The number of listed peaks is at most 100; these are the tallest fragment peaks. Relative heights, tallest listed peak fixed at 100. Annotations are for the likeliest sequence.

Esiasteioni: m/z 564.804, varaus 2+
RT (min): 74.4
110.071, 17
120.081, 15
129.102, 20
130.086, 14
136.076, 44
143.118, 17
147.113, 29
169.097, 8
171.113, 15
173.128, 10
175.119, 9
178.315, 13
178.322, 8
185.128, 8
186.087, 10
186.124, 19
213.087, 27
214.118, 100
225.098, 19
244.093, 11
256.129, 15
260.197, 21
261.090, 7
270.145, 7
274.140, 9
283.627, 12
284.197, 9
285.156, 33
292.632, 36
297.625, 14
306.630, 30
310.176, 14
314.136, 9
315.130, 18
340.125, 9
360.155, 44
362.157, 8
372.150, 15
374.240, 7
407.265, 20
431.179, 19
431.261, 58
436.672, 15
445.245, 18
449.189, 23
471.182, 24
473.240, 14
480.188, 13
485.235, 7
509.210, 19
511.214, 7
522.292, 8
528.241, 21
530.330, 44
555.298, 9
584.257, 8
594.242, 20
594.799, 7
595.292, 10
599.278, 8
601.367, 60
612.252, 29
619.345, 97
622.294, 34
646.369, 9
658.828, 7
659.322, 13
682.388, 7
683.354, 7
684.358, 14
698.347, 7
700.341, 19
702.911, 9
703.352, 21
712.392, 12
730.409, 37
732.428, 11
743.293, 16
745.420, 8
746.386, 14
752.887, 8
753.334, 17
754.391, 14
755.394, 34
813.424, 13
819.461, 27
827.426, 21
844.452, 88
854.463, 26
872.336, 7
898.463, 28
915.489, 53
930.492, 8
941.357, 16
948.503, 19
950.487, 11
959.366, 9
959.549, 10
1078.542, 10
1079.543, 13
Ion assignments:
147.113 → y(1)
260.197 → y(2)
374.240 → y(3)
431.261 → y(4)
530.330 → y(5)
601.367 → y(6)
730.409 → y(7)
844.452 → y(8)
915.489 → y(9)
214.118 → b(2)
285.156 → b(3)
528.241 → b(5)
599.278 → b(6)
698.347 → b(7)
129.102 → y(1)-H2O
130.086 → y(1)-NH3
712.392 → y(7)-H2O
827.426 → y(8)-NH3
898.463 → y(9)-NH3
511.214 → b(5)-NH3
186.124 → a(2)
315.130 → int(ANE)
Candidate sequences:
#1 [Carbamyl]-GLANEAVGNIK, 85%
Calculated monoisotopic mass: 1127.5935 Da; Share of listed intensity explained: 36%; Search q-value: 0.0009; Precursor neutral mass: 1127.593 Da

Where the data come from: Experimental condition: organism: Homo sapiens; method: Orbitrap Fusion Lumos, trypsin digest, EThcD. Protease used: trypsin. Fragmentation = HCD.